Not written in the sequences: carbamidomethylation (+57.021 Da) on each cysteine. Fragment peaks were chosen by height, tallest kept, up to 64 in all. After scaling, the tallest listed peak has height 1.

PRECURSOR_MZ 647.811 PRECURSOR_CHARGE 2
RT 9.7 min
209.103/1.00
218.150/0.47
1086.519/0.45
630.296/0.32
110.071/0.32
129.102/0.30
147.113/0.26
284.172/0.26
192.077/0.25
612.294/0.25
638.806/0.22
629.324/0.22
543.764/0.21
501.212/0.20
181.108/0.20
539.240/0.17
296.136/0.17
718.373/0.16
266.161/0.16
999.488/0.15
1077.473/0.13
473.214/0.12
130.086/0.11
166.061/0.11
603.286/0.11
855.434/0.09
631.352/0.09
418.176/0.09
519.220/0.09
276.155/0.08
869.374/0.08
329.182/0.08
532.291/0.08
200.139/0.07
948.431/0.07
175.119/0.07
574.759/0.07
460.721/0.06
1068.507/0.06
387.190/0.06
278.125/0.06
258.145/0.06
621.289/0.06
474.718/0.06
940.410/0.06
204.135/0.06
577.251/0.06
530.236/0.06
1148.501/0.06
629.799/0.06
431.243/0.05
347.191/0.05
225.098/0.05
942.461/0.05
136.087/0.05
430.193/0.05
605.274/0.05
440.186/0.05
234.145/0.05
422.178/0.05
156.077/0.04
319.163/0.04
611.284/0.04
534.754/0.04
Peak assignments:
y1 +K 147.113
y2 +A 218.150
y3 +E 347.191
y8 718.373
y9 +H 855.434
y10 +S 942.461
y11 +G 999.488
y12 +S 1086.519
y12++ 543.764
y13++ +H 612.294
b2 +AH 209.103
b3 +S 296.136
b5 +GS 440.186
b6 +H 577.251
b10++ 418.176
b11 +L 948.431
b11++ 474.718
b12 +E 1077.473
b12++ 539.240
b13 +A 1148.501
b13++ 574.759
y1-H2O 129.102
y1-NH3 130.086
y2-H2O 200.139
y3-H2O 329.182
y12-H2O 1068.507
y12-H2O++ 534.754
y13-H2O++ 603.286
b3-H2O 278.125
b5-H2O 422.178
b12-H2O++ 530.236
a2 181.108
p-H2O++ 638.806
HS internal 225.098
immonium H 110.071
Proposed sequence: AHSGSHSGGGLEAK (very strong)
Intensity explained: 66%
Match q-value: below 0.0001
Organism: Homo sapiens
Order taken from the database: S7-G10

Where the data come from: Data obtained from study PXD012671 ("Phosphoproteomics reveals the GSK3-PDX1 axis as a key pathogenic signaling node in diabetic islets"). Species listed for the study: Homo sapiens and Mus musculus. Experimental condition: material: pancreatic islets. Digestion protease: trypsin. Peptides were fragmented with HCD and the spectra were recorded on Q Exactive.